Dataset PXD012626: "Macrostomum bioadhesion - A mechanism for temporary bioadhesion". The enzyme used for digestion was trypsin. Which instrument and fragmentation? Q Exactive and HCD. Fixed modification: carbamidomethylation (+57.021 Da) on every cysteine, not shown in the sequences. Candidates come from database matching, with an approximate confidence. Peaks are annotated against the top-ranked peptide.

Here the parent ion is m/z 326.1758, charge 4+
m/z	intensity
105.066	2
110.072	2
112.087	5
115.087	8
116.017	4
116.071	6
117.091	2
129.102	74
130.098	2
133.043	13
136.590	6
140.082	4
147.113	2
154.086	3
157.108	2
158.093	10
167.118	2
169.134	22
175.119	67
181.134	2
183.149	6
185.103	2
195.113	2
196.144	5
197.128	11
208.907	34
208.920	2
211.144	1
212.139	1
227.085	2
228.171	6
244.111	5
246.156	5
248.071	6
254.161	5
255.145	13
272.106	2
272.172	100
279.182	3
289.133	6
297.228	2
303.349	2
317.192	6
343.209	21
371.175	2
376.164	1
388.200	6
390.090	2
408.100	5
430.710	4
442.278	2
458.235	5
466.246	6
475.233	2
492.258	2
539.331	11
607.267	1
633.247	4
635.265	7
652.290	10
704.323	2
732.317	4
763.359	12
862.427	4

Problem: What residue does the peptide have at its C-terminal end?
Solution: Arginine, symbol R.

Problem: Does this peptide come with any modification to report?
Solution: No, nothing to report.

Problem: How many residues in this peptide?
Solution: Number of residues: 11.

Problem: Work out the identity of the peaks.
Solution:
175.119 y_1+
272.172 y_2+
136.590 y_2++
343.209 y_3+
442.278 y_4+
539.331 y_5+
228.171 b_2+
388.200 b_3+
475.233 b_4+
635.265 b_5+
763.359 b_6+
430.710 b_7++
157.108 y_1-H2O+
158.093 y_1-NH3+
254.161 y_2-H2O+
255.145 y_2-NH3+
211.144 b_2-NH3+
371.175 b_3-NH3+
607.267 a_5+
169.134 internal PV-CO
197.128 internal PV
248.071 internal CS
289.133 internal CK
376.164 internal SCK
390.090 internal CSC-H2O
408.100 internal CSC
112.087 R-NH3 immonium
133.043 C(cam) immonium

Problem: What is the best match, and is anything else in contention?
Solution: KVCSCKPVAPR (99%)